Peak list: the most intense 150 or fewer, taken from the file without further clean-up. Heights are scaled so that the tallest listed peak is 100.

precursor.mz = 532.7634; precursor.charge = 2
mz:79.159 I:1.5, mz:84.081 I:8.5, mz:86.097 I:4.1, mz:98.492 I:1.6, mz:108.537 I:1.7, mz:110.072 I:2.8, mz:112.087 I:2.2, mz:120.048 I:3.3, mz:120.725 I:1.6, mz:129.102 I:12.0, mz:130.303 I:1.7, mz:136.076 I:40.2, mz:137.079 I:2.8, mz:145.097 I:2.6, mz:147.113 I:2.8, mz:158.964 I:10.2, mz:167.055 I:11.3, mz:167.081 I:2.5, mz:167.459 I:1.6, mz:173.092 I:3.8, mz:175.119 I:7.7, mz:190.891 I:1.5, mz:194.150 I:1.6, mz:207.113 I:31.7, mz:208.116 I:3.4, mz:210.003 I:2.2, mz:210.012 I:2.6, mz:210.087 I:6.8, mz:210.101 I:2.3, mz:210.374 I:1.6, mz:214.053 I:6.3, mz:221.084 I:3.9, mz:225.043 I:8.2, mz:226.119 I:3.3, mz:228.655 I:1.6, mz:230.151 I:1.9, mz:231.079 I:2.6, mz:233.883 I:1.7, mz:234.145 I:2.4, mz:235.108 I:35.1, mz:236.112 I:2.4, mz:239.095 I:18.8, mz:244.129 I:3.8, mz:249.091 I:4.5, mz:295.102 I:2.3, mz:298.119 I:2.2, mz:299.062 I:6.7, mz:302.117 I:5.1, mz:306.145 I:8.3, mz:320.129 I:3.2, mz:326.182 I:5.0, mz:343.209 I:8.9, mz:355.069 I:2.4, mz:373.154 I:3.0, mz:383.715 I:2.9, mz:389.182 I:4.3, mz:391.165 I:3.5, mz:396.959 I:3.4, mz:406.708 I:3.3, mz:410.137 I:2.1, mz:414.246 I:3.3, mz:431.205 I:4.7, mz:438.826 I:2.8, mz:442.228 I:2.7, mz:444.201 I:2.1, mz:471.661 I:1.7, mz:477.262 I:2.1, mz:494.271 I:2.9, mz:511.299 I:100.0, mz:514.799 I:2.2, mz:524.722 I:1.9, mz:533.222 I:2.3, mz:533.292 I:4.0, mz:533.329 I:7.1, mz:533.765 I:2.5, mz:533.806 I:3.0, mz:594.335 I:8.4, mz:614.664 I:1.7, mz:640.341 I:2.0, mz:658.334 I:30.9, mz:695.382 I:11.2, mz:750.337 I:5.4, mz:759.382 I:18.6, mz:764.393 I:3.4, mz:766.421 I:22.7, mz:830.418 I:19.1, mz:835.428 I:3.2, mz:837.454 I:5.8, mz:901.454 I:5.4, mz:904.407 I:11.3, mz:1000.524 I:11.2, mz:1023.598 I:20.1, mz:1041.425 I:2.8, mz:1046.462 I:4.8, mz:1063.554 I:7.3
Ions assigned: 112.087 is imm R-17 | 136.076 is imm Y | 137.079 is imm Y M+1 | 145.097 is int(AT-28) | 173.092 is int(AT) | 175.119 is y1 | 207.113 is a2 | 208.116 is a2 M+1 | 226.119 is int(AAT-18) | 231.079 is int(TM[Oxidation]-18) | 235.108 is b2 | 236.112 is b2 M+1 | 244.129 is int(AAT) | 249.091 is int(TM[Oxidation]) | 302.117 is int(ATM[Oxidation]-18) | 306.145 is b3 | 320.129 is int(ATM[Oxidation]) | 326.182 is y3-17 | 343.209 is y3 | 389.182 is b4-18 | 391.165 is int(AATM[Oxidation]) | 406.708 is y8-18^2 | 414.246 is y4 | 442.228 is y9-18^2 | 494.271 is y5-17 | 511.299 is y5 | 594.335 is y6-64 | 658.334 is y6 | 695.382 is y7-64 | 759.382 is y7 | 766.421 is y8-64 | 830.418 is y8 | 837.454 is y9-64 | 901.454 is y9
Top hit: YAATM[Oxidation]PAPAR (prob. 99%)
Modifications: oxidation on M5
Monoisotopic mass: 1063.5121 Da
Mass error: +0.2 ppm
Share of listed intensity explained: 61%
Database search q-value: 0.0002

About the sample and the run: The origin of the sample is Nitrososphaera viennensis EN76. Conditions of this sample: strain: EN76; material: membrane fraction; medium: freshwater medium with ammonium chloride and pyruvate; setting: continuous bioreactor culture; extract: n-dodecyl-beta-D-maltoside solubilised membrane proteins, gel bands. The enzyme used for digestion was trypsin. MS/MS acquired on Q Exactive HF. Fragments with a clear isotope pattern were recalculated as singly charged ions.